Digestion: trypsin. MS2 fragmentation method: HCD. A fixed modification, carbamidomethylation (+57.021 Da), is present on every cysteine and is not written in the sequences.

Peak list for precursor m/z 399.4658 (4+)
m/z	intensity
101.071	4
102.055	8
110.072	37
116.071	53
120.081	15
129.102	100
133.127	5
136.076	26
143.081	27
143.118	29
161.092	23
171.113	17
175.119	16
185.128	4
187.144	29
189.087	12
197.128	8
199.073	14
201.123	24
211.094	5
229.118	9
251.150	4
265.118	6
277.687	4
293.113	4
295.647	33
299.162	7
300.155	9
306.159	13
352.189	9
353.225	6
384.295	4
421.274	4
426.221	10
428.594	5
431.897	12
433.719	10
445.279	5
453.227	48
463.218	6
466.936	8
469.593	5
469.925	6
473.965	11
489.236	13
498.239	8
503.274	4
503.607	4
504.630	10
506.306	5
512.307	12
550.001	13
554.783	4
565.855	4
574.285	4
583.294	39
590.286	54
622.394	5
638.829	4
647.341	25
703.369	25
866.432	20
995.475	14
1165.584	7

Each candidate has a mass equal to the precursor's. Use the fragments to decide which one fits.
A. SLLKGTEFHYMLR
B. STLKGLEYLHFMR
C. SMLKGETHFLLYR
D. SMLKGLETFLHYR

Option B, STLKGLEYLHFMR. Matches among the b and y ions: 7 for A, 19 for B, 2 for C and 2 for D.

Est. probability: 99%
Fragment assignments: 590.29 = y4, 453.23 = y3, 583.29 = y9++, 110.07 = Imm-H, 295.65 = y4++, 143.12 = int GL-CO, 136.08 = Imm-Y, 647.34 = y10++, 703.37 = y5, 161.09 = a2, 866.43 = y6, 171.11 = int GL, 175.12 = y1, 120.08 = Imm-F, 995.48 = y7, 489.24 = y7-H2O++, 306.16 = y2, 189.09 = b2, 431.90 = y10+++, 433.72 = y6++, 300.16 = int GLE, 352.19 = y5++, 498.24 = y7++, 102.06 = Imm-E, 1165.58 = y9, 265.12 = int EY-CO, 469.93 = y11+++ iso1, 463.22 = int GLEY, 469.59 = y11+++, 251.15 = int LH, 503.61 = y12+++ iso1, 574.29 = y9-H2O++, 293.11 = int EY, 503.27 = y12+++, 638.83 = y10-NH3++, 554.78 = y8++